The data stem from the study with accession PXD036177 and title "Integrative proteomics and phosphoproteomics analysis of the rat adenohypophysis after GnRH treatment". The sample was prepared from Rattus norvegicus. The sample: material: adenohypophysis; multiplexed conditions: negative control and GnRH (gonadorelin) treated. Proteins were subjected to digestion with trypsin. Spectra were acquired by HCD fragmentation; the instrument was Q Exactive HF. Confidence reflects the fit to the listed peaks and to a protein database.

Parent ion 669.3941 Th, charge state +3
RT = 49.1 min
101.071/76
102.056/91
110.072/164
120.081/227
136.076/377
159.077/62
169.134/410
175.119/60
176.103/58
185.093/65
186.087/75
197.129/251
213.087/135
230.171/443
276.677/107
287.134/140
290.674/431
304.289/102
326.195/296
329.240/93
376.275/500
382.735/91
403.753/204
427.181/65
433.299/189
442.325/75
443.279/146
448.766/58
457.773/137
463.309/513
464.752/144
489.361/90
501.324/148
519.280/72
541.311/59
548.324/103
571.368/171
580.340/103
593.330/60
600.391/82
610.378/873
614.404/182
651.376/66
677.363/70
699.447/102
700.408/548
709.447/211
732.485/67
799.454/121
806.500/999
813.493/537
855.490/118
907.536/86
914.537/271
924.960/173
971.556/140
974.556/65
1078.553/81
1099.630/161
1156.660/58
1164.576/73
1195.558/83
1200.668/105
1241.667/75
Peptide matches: {"(+229.16)-VLEQ(+0.98)LTGQTPVFSK(+229.16)": "99%"}
Modified residues: a TMT 6/10/11-plex tag on the N-terminus, deamidation on Q4 and a TMT 6/10/11-plex tag on K14
Error: +5.1 ppm
Share of listed intensity explained: 61%
Cleavages seen: 13 of 13
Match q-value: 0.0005
Residues the ladder does not order: none
Annotated peaks:
y1 +K(+229.16)	376.275
y2 +S	463.309
y3 +F	610.378
y4 +V	709.447
y5 +P	806.500
y5++	403.753
y6 +T	907.536
b1 +(+229.16)-V	329.240
b2 +L	442.325
b3 +E	571.368
b4 +Q(+0.98)	700.408
b5 +L	813.493
b6 +T	914.537
b7 +G	971.556
b8 +Q	1099.630
b9 +T	1200.668
internal-TG	159.077
internal-PV-CO	169.134
internal-GQ	186.087
internal-PV	197.129
internal-TGQ	287.134
imm Q	101.071
imm E	102.056
imm F	120.081
intact tag	230.171